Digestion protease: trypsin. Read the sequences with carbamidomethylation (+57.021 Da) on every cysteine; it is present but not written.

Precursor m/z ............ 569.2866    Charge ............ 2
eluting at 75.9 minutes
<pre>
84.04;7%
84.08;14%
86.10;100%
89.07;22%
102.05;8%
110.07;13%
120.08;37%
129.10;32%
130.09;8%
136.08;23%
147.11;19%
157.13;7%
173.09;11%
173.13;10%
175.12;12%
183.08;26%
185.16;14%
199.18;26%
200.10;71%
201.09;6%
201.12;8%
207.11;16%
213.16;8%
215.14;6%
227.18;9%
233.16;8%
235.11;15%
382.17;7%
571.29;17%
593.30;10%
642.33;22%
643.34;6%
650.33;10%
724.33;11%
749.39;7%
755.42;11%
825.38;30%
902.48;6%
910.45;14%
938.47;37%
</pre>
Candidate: AQITMSDMLK
ID confidence: 0.99
Modifications: none
Molecular formula: C47H84N12O16S2
Monoisotopic mass: 1136.5570 Da
Error: +1.5 ppm
Intensity explained: 51%
Observed mass: 1136.559 Da
Fragment assignments:
84.04 Q-NH3 immonium
84.08 K-NH3 immonium
86.10 L/I immonium
129.10 y1-H2O
130.09 y1-NH3
147.11 y1
183.08 b2-NH3
200.10 b2
215.14 int. IT
593.30 y5
724.33 y6
825.38 y7
938.47 y8